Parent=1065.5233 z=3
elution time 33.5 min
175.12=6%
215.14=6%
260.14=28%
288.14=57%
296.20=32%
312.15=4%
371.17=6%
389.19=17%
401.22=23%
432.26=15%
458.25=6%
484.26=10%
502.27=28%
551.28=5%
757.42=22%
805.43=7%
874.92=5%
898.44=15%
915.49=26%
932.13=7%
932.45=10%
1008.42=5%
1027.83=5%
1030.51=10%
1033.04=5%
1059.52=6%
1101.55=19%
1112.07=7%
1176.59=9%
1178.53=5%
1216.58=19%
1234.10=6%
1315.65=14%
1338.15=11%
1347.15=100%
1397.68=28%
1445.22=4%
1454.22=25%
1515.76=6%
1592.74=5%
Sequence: IC[+71.0371]LTPEDEGTHELGLSIVDADGTPLDKER
Posterior probability: 75%
Next best: other (prob. 25%)
Marked peaks: 175.12 y(1)+ | 432.26 y(3)+ | 757.42 y(6)+ | 915.49 y(8)+ | 458.25 y(8)++ | 1030.51 y(9)+ | 1101.55 y(10)+ | 551.28 y(10)++ | 1216.58 y(11)+ | 1315.65 y(12)+ | 1515.76 y(14)+ | 1033.04 y(19)++ | 1112.07 y(21)++ | 1176.59 y(22)++ | 1234.10 y(23)++ | 1347.15 y(25)++ | 1397.68 y(26)++ | 1454.22 y(27)++ | 1027.83 y(28)+++ | 288.14 b(2)+ | 401.22 b(3)+ | 502.27 b(4)+ | 1338.15 y(25)-H2O++ | 1445.22 y(27)-H2O++ | 484.26 b(4)-H2O+ | 874.92 b(16)-H2O++ | 260.14 a(2)+ | 1059.52 p-H2O+++ | 215.14 int(LT) | 371.17 int(C[+71.0371]LT-H2O) | 389.19 int(C[+71.0371]LT)

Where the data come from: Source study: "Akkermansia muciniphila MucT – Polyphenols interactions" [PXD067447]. The sample derives from Akkermansia muciniphila ATCC BAA-835. Digestion enzyme: trypsin. Instrument: Orbitrap Exploris 480 (fragmentation by HCD).